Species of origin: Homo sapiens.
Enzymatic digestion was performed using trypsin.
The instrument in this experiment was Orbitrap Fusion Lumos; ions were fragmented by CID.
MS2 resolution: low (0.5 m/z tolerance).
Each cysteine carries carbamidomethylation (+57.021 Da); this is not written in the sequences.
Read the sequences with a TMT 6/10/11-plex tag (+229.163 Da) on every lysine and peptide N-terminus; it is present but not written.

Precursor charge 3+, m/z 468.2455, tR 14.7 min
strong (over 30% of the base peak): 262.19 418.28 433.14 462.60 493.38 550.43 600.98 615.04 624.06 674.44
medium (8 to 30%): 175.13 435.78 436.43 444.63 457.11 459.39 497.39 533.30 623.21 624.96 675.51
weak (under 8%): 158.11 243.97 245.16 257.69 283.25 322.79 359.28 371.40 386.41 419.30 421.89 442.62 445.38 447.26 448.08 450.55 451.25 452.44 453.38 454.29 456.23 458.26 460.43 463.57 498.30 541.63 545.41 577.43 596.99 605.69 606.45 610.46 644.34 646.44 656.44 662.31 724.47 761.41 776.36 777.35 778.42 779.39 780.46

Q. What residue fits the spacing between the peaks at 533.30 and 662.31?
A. The step is 129.01; glutamate (E) has residue mass 129.04 and matches it.

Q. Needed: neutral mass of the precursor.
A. 1401.715 Da, obtained as 3 × (m/z − 1.00728).

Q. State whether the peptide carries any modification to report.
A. No.

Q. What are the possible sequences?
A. RQINEDNER
Reliability: confident, 99%

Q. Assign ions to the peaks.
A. y1-NH3 (158.11) | y1 (175.13) | b4++ (371.40) | b1 (386.41) | y3 (418.28) | y3 13C (419.30) | b5++ (435.78) | prec-H2O+++ (462.60) | b6++ (493.38) | b2-NH3 (497.39) | b2-NH3 13C (498.30) | y4 (533.30) | b7++ (550.43) | b3-NH3 (610.46) | b8++ (615.04) | y5 (662.31) | y6 (776.36) | y6 13C (777.35)

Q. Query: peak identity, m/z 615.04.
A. The ion at m/z 615.04 is b8++, corresponding to the first 8 residues (RQINEDNE), charge 2+.

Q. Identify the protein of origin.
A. Pre-mRNA-splicing factor ATP-dependent RNA helicase PRP16 (DHX38, Q92620), residues 368 to 376.

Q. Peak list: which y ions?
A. y1, y3, y4, y5 and y6.